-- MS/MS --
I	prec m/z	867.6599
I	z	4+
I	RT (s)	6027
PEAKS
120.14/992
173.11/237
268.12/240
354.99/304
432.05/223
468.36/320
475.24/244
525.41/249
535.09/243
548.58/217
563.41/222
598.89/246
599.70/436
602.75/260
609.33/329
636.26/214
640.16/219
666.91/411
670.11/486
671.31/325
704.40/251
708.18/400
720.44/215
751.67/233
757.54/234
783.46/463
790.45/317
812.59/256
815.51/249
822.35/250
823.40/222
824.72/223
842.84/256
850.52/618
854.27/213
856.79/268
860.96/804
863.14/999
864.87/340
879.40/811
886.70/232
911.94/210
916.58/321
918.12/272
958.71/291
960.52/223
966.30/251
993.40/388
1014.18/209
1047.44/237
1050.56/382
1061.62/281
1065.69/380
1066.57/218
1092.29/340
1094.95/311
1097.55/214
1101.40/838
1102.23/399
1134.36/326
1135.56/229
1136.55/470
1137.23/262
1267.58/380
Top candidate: FC[+57.0215]ASGLDAINFAAAQVMAGQHDLTVGGGVESMSR
Match confidence: 90%
Elemental formula: C146H231N43O49S3
Theoretical neutral mass: 3466.6068 Da
Error: +1.1 ppm
Bonds covered: 11 of 33
Precursor neutral mass: 3466.610 Da
Fragment annotation: 609.33 is y5, 708.18 is y6 +V, 879.40 is y9 +GGG, 815.51 is y16 2+, 916.58 is y18 2+ +MA, 966.30 is y19 2+ +V, 1065.69 is y21 2+ +AQ, 1101.40 is y22 2+ +A, 1136.55 is y23 2+ +A, 636.26 is b6, 525.41 is b10 2+, 598.89 is b11 2+ +F, 960.52 is y10-H2O, 822.35 is y8 or b8, 1267.58 is b12 or y25 2+, 863.14 is parent-H2O 4+, 120.14 is imm(F)

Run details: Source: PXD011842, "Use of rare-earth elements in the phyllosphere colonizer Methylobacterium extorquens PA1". In terms of species, the sample is from Methylorubrum extorquens PA1. Sample details: strain: PA1; material: bacterial cells. The digestion used trypsin. Acquisition: HCD on Orbitrap Fusion. The fragment scans are low resolution (about ±0.5 m/z).